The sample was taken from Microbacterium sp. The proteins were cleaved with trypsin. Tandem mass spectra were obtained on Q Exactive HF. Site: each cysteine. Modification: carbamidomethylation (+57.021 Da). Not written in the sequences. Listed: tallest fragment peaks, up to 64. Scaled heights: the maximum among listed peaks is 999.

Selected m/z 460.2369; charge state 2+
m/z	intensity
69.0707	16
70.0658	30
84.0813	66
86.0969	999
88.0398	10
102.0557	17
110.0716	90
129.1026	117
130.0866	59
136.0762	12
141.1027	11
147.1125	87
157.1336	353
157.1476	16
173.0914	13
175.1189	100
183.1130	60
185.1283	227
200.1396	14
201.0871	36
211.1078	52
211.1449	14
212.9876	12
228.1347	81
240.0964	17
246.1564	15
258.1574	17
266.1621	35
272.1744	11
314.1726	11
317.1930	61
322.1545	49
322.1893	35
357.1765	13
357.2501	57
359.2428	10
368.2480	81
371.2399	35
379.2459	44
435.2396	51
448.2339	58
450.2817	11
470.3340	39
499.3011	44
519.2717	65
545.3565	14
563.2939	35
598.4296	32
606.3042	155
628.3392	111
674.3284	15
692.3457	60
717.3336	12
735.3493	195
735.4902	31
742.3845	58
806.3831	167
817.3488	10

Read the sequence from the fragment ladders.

Since the precursor at m/z 460.2369 has charge 2+, its neutral mass is 918.459 Da.

Starting from water plus a proton (19.018), the y series reads from the C-terminus:
y1 175.1189: +156.1011 = R
y2 246.1564: +71.0375 = A
y3 317.1930: +71.0366 = A
y4 448.2339: +131.0409 = M
y5 519.2717: +71.0378 = A
y6 606.3042: +87.0325 = S
y7 735.3493: +129.0451 = E
y8 806.3831: +71.0338 = A
Last y ion to whole peptide (MH+): 113.08 = L/I

Start at 1.007 (a proton) and follow the b series from the N-terminus:
b2 185.1283: +184.1210 = a gap consistent with A + L/I
b3 314.1726: +129.0443 = E

The matching peptide is IAESAMAAR; 918.459 Da is its calculated mass. The ladders do not distinguish L from I.

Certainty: 0.99
Fragment assignments:
imm. L/I: 86.0969
a2: 157.1336
b2: 185.1283
y7: 735.3493
y8: 806.3831
y6: 606.3042
y1: 175.1189
y5: 519.2717
y3: 317.1930
y4: 448.2339
internal-AE: 201.0871
imm. E: 102.0557
y2: 246.1564
internal-AE-CO: 173.0914
y7-H2O: 717.3336
b3: 314.1726